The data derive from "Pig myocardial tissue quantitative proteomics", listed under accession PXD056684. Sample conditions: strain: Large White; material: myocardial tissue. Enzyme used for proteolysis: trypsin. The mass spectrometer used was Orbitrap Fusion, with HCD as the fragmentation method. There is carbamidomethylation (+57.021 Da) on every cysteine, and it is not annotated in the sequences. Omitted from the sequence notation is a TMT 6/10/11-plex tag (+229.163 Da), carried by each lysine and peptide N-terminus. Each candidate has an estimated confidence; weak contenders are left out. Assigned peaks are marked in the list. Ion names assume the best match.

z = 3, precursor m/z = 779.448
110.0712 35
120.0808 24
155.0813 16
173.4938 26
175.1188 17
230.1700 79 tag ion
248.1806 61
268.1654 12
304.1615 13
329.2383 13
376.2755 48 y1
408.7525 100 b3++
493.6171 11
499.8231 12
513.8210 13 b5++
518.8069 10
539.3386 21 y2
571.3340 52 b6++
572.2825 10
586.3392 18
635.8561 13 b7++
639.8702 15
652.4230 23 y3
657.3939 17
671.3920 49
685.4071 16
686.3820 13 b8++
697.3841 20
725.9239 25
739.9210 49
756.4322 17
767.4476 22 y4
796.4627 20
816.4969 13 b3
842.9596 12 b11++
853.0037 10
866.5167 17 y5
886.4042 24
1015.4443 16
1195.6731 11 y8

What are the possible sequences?
#1 NKDPLN(+0.98)ETVVDLYK (99%)

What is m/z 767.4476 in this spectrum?
The peak at m/z 767.4476 is the ion y4, which here means the last 4 residues (DLYK), charge 1+.

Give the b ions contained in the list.
b3, b5, b6, b7, b8 and b11.